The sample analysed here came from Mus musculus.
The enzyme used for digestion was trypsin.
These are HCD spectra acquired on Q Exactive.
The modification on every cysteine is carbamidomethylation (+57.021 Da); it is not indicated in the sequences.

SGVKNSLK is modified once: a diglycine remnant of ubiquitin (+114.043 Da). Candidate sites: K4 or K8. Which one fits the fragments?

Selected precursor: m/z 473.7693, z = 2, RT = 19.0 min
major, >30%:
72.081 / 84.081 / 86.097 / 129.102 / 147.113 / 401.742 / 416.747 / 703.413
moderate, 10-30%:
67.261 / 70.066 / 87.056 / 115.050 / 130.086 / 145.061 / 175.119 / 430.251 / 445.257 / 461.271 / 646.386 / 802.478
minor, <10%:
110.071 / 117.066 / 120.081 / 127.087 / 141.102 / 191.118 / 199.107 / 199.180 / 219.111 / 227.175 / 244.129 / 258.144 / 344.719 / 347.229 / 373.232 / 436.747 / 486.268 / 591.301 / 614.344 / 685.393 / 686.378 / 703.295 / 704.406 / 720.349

The fragment evidence, y1 at 147.113 and y3 at 347.229, agrees with K4 but not with K8. K4 bears the modification, and the peptide is SGVK[GG]NSLK.

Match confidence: 99%
Fragment matches:
72.081 → imm V
84.081 → imm K-NH3
86.097 → imm L/I
87.056 → imm N
117.066 → a2
129.102 → y1-H2O
130.086 → y1-NH3
145.061 → b2
147.113 → y1
244.129 → b3
347.229 → y3
401.742 → y6(2+)
430.251 → y7(2+)
461.271 → y4
486.268 → b4
685.393 → y5-H2O
686.378 → y5-NH3
703.413 → y5
802.478 → y6